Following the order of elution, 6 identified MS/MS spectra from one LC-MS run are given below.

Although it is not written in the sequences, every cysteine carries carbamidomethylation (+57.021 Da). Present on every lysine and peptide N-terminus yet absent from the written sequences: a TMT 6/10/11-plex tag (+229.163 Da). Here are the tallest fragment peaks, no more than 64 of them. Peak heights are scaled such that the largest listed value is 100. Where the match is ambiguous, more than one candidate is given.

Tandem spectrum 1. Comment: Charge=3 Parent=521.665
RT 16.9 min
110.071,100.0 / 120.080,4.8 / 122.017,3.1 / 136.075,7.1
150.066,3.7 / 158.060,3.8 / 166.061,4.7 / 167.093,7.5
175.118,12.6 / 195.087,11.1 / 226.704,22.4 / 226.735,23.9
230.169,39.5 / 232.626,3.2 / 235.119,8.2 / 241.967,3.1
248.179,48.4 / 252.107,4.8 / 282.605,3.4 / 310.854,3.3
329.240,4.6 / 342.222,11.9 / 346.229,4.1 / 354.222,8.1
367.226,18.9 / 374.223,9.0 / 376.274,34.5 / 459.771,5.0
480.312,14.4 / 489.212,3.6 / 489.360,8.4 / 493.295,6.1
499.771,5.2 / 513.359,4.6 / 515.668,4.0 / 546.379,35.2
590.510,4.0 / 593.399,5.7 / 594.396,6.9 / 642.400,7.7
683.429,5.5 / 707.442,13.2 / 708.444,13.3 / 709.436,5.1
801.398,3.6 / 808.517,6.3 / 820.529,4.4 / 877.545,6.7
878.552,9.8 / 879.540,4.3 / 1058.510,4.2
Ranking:
* HILNLGHGIK via the M+3 peak - 99%
Identified fragments:
110.07 immonium H
167.09 int GH-CO
195.09 int GH
230.17 cleaved tag
252.11 int GHG
342.22 y4²⁺
354.22 b4²⁺
367.23 b1
376.27 y1
480.31 b2
489.36 y2
546.38 y3
593.40 b3
594.40 b3 iso1
683.43 y4
707.44 b4
708.44 b4 iso1
709.44 b4 iso2
820.53 b5
877.55 b6
878.55 b6 iso1
879.54 b6 iso2

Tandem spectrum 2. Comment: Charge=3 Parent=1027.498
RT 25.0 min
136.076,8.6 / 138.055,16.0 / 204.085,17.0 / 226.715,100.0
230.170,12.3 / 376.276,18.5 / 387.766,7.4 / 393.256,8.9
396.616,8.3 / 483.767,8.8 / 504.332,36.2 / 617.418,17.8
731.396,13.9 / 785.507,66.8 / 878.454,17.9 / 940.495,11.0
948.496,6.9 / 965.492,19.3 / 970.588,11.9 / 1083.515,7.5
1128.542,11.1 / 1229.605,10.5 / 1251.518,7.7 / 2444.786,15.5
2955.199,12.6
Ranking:
* AQNTSFSYTSETEDSMTGQPAIQK via the M+1 peak - 90%
Identified fragments:
136.08 immonium Y
230.17 cleaved tag
376.28 y1
393.26 y5²⁺
504.33 y2
617.42 y3
731.40 b5
785.51 y5
878.45 b6
965.49 b7
970.59 y7
1128.54 b8
1229.61 b9

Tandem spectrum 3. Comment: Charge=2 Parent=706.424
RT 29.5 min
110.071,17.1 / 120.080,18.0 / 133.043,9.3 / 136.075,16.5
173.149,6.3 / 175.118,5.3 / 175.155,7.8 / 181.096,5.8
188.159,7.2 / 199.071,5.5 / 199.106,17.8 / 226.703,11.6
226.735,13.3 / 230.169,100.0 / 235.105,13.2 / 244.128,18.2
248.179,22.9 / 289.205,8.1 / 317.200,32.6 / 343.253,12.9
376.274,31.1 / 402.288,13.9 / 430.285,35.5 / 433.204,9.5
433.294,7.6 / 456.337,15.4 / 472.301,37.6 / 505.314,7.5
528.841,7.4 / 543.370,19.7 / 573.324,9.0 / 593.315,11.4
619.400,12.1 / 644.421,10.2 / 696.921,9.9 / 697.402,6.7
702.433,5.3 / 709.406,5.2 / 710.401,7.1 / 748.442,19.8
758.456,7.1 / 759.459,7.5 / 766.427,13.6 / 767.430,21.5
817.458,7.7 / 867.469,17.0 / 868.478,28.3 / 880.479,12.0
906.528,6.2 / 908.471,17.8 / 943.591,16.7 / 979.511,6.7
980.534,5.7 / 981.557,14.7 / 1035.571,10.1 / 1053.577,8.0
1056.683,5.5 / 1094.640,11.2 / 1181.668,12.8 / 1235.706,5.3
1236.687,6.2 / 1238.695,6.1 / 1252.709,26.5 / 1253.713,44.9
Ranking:
* SLLTGGFEK via the M+2 peak - 99%
Identified fragments:
120.08 immonium F
230.17 cleaved tag
289.21 a1
317.20 b1
376.27 y1
402.29 a2
430.29 b2
505.31 y2
543.37 b3
644.42 b4
709.41 y4
710.40 y4 iso1
758.46 b6
759.46 b6 iso1
766.43 y5
767.43 y5 iso1
867.47 y6
868.48 y6 iso1

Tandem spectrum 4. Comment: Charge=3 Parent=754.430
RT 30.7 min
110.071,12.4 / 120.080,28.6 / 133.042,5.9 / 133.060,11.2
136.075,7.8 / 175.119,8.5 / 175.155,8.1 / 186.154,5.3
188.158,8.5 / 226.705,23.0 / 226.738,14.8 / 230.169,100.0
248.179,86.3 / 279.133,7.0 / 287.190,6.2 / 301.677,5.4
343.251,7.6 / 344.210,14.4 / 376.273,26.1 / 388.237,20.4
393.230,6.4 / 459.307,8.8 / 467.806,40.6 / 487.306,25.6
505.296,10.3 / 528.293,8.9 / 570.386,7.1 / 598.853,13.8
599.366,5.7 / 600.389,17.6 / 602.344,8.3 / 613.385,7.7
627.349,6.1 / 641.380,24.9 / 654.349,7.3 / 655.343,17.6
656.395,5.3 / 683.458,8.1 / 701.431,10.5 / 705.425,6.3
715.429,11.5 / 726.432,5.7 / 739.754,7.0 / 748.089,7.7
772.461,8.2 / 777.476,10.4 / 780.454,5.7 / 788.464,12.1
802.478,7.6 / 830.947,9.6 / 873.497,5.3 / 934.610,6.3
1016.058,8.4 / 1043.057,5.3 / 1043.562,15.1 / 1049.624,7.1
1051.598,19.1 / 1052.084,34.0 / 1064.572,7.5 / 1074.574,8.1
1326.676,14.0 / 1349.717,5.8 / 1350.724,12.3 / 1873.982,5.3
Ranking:
* GTVLTSFEFDSNKK via the M+1 peak - 99%
Identified fragments:
120.08 immonium F
230.17 cleaved tag
287.19 b1
376.27 y1
388.24 b2
459.31 a3
467.81 y4²⁺
487.31 b3
598.85 y6²⁺
600.39 b4
701.43 b5
748.09 precursor-H2O³⁺
788.46 b6
830.95 y10²⁺
934.61 y4
1049.62 y5
1064.57 b8
1326.68 b10

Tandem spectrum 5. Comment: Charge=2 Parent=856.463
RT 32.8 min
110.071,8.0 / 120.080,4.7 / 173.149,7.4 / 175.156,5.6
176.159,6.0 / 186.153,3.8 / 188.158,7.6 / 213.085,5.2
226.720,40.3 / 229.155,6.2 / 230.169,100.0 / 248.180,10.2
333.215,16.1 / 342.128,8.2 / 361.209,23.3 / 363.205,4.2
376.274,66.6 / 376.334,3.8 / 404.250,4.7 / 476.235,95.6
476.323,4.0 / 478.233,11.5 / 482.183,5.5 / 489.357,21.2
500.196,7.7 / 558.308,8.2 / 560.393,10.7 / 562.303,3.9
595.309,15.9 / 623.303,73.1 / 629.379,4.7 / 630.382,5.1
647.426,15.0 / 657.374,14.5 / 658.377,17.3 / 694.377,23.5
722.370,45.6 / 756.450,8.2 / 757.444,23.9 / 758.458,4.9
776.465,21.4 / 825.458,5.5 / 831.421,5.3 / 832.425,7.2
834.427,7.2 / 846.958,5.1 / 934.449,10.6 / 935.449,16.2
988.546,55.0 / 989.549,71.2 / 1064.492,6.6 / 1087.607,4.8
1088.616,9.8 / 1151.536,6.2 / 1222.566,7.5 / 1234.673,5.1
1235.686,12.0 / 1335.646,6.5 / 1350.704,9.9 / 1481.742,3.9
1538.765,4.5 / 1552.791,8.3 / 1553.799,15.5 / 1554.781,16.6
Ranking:
* MDFVPDESAIK via the M+2 peak - 99%
Identified fragments:
120.08 immonium F
213.09 int PD
230.17 cleaved tag
333.22 a1
342.13 int PDE
361.21 b1
376.27 y1
476.24 b2
489.36 y2
500.20 int PDESA
560.39 y3
595.31 a3
623.30 b3
647.43 y4
694.38 a4
722.37 b4
758.46 y5-H2O
776.47 y5
934.45 b6
935.45 b6 iso1
988.55 y7
989.55 y7 iso1
1087.61 y8
1088.62 y8 iso1
1234.67 y9
1235.69 y9 iso1

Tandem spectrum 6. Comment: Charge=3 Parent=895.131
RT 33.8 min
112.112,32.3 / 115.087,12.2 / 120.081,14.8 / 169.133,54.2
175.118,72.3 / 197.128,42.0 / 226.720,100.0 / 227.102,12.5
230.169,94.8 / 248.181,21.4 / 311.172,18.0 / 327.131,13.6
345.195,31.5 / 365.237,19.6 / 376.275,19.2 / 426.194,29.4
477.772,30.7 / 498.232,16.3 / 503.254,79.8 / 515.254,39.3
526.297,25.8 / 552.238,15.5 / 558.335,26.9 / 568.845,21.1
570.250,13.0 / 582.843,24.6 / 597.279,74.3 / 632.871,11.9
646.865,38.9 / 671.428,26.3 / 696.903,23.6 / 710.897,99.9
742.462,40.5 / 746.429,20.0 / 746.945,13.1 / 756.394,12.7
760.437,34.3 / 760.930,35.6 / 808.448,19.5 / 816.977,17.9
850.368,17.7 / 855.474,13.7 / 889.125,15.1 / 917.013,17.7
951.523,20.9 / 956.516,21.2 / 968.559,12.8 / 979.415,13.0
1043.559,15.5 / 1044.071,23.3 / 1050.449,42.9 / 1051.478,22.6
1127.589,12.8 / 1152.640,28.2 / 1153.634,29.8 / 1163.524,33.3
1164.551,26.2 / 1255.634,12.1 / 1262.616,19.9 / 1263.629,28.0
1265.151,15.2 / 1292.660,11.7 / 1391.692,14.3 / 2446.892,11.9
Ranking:
* DHDKPIQQVIAEMTDGGVDR via the M+1 peak - 99%
Identified fragments:
175.12 y1
230.17 cleaved tag
345.20 b1
477.77 b4²⁺
503.25 y5
526.30 b5²⁺
582.84 b6²⁺
597.28 b3
646.87 b7²⁺
710.90 b8²⁺
760.44 b9²⁺
760.93 b9²⁺ iso1
808.45 b10-NH3²⁺
816.98 b10²⁺
850.37 y8
889.13 precursor-NH3³⁺
917.01 b12²⁺
979.42 y9
1043.56 y17²⁺
1044.07 y17²⁺ iso1
1050.45 y10
1163.52 y11
1262.62 y12
1263.63 y12 iso1

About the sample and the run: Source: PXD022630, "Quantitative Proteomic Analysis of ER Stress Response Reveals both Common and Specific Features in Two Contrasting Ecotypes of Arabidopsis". The sample is from Arabidopsis thaliana. Experimental condition: material: whole seedlings. Cleaved with trypsin. Fragment spectra were generated by HCD and measured on Q Exactive.